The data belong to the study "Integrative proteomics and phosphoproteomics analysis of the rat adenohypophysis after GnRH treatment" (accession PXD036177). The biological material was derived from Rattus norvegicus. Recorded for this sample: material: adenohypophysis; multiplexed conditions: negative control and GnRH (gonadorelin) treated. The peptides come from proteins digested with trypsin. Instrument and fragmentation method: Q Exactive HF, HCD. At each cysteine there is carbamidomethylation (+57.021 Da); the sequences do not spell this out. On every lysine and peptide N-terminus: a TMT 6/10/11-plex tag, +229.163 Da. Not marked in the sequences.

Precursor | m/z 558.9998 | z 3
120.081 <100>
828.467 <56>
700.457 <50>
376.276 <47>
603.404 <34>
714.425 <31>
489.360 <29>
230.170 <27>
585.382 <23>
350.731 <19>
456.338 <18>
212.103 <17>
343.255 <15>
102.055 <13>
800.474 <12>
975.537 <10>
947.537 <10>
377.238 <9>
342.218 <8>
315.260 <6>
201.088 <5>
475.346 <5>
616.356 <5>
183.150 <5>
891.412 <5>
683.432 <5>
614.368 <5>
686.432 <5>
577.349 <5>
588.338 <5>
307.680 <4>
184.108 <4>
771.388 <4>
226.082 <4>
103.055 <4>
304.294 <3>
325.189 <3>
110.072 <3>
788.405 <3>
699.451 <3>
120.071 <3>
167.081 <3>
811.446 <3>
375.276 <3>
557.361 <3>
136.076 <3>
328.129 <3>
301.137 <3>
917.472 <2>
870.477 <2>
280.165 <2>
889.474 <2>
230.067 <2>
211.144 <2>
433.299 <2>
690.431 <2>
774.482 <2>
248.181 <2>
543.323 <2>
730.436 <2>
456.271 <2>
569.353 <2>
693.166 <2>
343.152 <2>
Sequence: IIEENFPNLK (prob. 0.50) / IIEENFPNIK (prob. 0.50)
The sequence fits with Ile and with Leu.
Neutral mass: 1673.978 Da
Peak annotations under the best match: {"102.06": "imm. E", "120.08": "imm. F", "184.11": "internal PN-CO", "212.10": "internal PN", "230.17": "tag ion", "315.26": "a1", "325.19": "internal PNL", "342.22": "y4-NH3^2", "343.26": "b1", "350.73": "y4^2", "376.28": "y1", "456.34": "b2", "489.36": "y2", "585.38": "b3", "603.40": "y3", "683.43": "y4-NH3", "686.43": "a4", "700.46": "y4", "714.43": "b4", "800.47": "a5", "811.45": "b5-NH3", "828.47": "b5", "947.54": "a6", "975.54": "b6"}